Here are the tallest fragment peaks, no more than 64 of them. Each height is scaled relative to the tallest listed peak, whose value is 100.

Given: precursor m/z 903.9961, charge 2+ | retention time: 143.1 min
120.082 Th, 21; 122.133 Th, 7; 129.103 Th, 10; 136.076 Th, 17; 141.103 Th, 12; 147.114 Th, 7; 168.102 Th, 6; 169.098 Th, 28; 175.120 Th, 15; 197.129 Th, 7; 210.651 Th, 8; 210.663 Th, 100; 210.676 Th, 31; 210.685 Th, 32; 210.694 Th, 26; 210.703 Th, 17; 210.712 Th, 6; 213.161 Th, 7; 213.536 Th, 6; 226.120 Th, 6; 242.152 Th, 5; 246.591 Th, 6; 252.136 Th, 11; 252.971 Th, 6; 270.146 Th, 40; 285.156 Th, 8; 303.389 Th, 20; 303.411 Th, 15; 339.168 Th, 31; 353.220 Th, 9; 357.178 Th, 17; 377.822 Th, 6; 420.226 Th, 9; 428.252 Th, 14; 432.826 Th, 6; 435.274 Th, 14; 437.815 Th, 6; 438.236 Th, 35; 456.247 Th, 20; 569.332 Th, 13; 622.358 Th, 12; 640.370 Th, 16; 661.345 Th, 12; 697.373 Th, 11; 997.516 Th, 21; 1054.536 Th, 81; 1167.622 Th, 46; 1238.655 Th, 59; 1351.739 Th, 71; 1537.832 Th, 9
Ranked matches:
* PATSVIALGSNVFDIFR: 99%
Modifications: none
Monoisotopic mass: 1805.9676 Da
Matched intensity: 61%
Bonds covered: 11 of 16
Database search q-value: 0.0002
Protein's organism: Drosophila melanogaster
Neutral mass: 1805.978 Da
Residues whose order the peaks leave open: P1-A2, S10-V12, F13-D14, I15-F16
Fragment assignments: 120.082 is immonium F | 141.103 is a2 | 169.098 is b2 | 175.120 is y1 | 213.161 is int VI | 242.152 is a3 | 252.136 is b3-H2O | 270.146 is b3 | 339.168 is b4-H2O | 357.178 is b4 | 428.252 is a5 | 435.274 is y3 | 438.236 is b5-H2O | 456.247 is b5 | 569.332 is b6 | 622.358 is b7-H2O | 640.370 is b7 | 697.373 is y5 | 997.516 is y8 | 1054.536 is y9 | 1167.622 is y10 | 1238.655 is y11 | 1351.739 is y12 | 1537.832 is y14

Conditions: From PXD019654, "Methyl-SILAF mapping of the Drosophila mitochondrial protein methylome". This sample is of Drosophila melanogaster origin. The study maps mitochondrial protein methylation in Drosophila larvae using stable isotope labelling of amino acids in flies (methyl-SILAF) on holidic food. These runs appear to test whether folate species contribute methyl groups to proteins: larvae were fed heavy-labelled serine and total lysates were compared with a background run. The protease used was trypsin. These are HCD spectra.